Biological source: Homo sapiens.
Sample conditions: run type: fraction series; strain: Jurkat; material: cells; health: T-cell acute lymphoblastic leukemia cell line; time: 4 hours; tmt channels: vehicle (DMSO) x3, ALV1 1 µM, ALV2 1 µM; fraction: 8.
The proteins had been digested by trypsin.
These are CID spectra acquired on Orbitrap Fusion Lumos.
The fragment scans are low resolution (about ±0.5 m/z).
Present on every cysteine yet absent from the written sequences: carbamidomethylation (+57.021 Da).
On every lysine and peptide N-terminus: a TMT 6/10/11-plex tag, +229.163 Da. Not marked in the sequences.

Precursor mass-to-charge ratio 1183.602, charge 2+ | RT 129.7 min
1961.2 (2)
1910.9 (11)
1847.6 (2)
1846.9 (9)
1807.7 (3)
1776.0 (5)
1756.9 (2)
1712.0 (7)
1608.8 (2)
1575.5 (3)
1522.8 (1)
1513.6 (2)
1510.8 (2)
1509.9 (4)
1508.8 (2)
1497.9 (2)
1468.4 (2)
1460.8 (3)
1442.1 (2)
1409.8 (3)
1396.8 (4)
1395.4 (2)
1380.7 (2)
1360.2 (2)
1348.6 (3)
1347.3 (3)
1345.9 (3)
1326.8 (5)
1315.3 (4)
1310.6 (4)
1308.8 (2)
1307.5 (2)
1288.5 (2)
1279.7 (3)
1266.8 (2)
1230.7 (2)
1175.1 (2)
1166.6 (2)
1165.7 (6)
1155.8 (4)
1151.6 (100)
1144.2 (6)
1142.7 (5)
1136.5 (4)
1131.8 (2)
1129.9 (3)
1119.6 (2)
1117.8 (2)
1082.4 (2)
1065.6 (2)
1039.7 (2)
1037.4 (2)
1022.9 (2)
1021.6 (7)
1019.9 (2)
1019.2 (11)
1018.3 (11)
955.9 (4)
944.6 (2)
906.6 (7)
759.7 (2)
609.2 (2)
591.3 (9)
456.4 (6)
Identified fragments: y5 at 591.3; y8 at 906.6; y9 at 1021.6; y10 at 1136.5; y12 at 1310.6; y13 at 1409.8; y16 at 1756.9; y18 at 1910.9; b2 at 456.4; b11 at 1345.9; b12 at 1460.8; b15 at 1776.0
Candidates: {"ILPGSM(ox)IVSSDDTVDSTIDR": 0.99}
Mods: oxidation on M6; Chemical formula: C96[13C]4H169N24[15N]O38S; Theoretical neutral mass: 2365.1886 Da; Intensity explained: 20%; Cleavages seen: 8 of 19; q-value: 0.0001; Source protein: Lariat debranching enzyme (DBR1, Q9UK59); Protein positions: 470-489; Protein's organism: Homo sapiens; Order taken from the database: I1-L2, P3-G4, S5-I7, T13-D15, S16-R20